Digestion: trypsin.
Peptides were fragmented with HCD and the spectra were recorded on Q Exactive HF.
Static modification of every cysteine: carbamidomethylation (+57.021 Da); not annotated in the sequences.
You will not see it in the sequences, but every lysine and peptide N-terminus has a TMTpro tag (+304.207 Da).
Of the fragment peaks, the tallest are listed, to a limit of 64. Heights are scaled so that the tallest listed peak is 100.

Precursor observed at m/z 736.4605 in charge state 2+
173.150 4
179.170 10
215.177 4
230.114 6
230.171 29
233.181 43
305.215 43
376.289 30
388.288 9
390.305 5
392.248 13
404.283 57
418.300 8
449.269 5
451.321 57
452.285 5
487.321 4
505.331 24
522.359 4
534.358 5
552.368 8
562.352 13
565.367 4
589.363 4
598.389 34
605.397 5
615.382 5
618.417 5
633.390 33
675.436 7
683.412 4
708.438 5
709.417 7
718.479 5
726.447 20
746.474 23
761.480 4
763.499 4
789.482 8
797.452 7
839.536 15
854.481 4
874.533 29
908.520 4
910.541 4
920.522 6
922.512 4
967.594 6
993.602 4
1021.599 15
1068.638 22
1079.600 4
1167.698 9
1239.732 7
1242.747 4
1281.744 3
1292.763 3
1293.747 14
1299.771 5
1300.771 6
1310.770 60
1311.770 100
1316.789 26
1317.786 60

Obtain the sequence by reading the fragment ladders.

Charge 2+ and m/z 736.4605 put the neutral mass of the precursor at 1470.906 Da.

y ladder from the C-terminus, baseline water + proton = 19.018:
y1 451.321: +432.303 = K(+304.21)
y2 598.389: +147.068 = F
y3 726.447: +128.058 = Q
y4 839.536: +113.089 = L/I
y5 967.594: +128.058 = Q
y6 1068.638: +101.044 = T
Last y ion to whole peptide (MH+): 403.28 = V with the terminal +304.21

We read the b series from the N-terminus, starting from a proton (1.007):
b1 404.283: +403.276 = V with the terminal +304.21
b2 505.331: +101.048 = T
b3 633.390: +128.059 = Q
b4 746.474: +113.084 = L/I
b5 874.533: +128.059 = Q
b6 1021.599: +147.066 = F
MH+ - H2O - last b ion: 432.30 = K(+304.21)

Match: VTQLQFK, calculated mass 1470.906 Da. The mass differences alone cannot distinguish L from I.

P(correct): 0.99
Marked peaks:
- 451.321: y1+
- 404.283: b1+
- 305.215: cleaved tag
- 598.389: y2+
- 633.390: b3+
- 376.289: a1+
- 874.533: b5+
- 505.331: b2+
- 746.474: b4+
- 1068.638: y6+
- 726.447: y3+
- 1021.599: b6+
- 839.536: y4+
- 709.417: y3-NH3+
- 967.594: y5+
- 605.397: a3+
- 615.382: b3-H2O+
- 708.438: y3-H2O+
- 718.479: a4+
- 993.602: a6+
- 487.321: b2-H2O+